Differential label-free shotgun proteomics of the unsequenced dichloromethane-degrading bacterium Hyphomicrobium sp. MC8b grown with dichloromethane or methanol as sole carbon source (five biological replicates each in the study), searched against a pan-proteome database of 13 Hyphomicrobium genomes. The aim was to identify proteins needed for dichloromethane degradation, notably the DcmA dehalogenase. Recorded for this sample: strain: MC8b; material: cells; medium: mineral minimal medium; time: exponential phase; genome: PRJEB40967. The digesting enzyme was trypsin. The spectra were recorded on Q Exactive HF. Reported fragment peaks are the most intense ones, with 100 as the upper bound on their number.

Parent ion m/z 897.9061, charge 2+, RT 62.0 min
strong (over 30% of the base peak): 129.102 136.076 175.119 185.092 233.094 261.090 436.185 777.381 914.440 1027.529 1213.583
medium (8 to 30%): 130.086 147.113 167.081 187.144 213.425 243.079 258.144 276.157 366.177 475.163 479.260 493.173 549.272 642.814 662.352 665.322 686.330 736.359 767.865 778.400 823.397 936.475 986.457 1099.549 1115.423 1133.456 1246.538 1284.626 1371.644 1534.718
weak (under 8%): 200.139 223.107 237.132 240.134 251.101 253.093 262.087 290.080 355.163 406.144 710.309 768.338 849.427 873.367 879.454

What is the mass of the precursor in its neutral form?
From (m/z − 1.00728) × 2 we get 1793.798 Da.

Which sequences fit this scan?
EMYSAGELHDLIC[Carbamidomethyl]EK (prob. 99%)

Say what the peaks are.
  129.102 y1-H2O
  130.086 y1-NH3
  136.076 immonium Y
  147.113 y1
  223.107 internal YS-CO
  233.094 a2
  243.079 b2-H2O
  251.101 internal YS
  253.093 internal HD
  258.144 y2-H2O
  261.090 b2
  262.087 internal C[Carbamidomethyl]E-CO
  276.157 y2
  290.080 internal C[Carbamidomethyl]E
  366.177 internal LHD
  406.144 b3-H2O
  436.185 y3
  479.260 internal LHDL
  493.173 b4-H2O
  549.272 y4
  642.814 y11(2+)
  662.352 y5
  686.330 y12(2+)
  767.865 y13(2+)
  777.381 y6
  914.440 y7
  1027.529 y8
  1133.456 b10
  1213.583 y10
  1246.538 b11
  1284.626 y11
  1371.644 y12
  1534.718 y13